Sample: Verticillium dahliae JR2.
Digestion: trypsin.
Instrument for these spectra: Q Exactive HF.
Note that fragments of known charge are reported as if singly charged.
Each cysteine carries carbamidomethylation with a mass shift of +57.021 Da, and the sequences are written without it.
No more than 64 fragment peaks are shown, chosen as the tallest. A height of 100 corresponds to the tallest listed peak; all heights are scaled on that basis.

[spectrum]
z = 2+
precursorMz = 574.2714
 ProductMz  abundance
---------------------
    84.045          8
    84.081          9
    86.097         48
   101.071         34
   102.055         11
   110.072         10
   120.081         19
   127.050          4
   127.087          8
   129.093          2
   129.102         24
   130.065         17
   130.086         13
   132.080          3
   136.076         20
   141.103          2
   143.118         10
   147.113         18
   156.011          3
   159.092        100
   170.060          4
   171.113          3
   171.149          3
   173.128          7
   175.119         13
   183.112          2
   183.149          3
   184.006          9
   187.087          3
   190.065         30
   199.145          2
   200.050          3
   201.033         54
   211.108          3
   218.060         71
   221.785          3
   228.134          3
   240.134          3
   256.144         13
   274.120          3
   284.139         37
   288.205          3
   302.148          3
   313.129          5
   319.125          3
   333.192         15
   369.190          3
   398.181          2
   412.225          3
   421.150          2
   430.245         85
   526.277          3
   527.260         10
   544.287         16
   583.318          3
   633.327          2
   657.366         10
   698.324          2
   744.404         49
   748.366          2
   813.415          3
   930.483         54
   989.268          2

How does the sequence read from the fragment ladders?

A precursor at m/z 574.2714 with charge 2+ means a neutral mass of 1146.528 Da.

Reading from the C-terminal end, the y series starts at water plus a proton (19.018):
y1 147.113: +128.095 = K
y2 333.192: +186.079 = W
y3 430.245: +97.053 = P
y4 544.287: +114.042 = N
y5 657.366: +113.079 = L/I
y6 744.404: +87.038 = S
y7 930.483: +186.079 = W
From the final y ion to the whole peptide (MH+): 217.05 = possibly C(+57.02) + G

So far the sequence reads {217.05}WSLNPWK, with masses in place of the unread parts. Mass does not tell L from I, so L stands for either.

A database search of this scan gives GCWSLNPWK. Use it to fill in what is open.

GC(cam) weighs 217.052, for the gap of 217.05.
The peptide's calculated mass is 1146.528 Da.

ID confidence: 0.99
Peak identities:
mz,ion
84.081,K-NH3 immonium
86.097,L/I immonium
129.102,y(1)-H2O
130.086,y(1)-NH3
147.113,y(1)
159.092,W immonium
190.065,a(2)
200.050,b(2)-H2O
218.060,b(2)
228.134,internal LN
256.144,internal PW-CO
274.120,internal WS
284.139,internal PW
333.192,y(2)
398.181,internal NPW
430.245,y(3)
526.277,y(4)-H2O
527.260,y(4)-NH3
544.287,y(4)
657.366,y(5)
744.404,y(6)
930.483,y(7)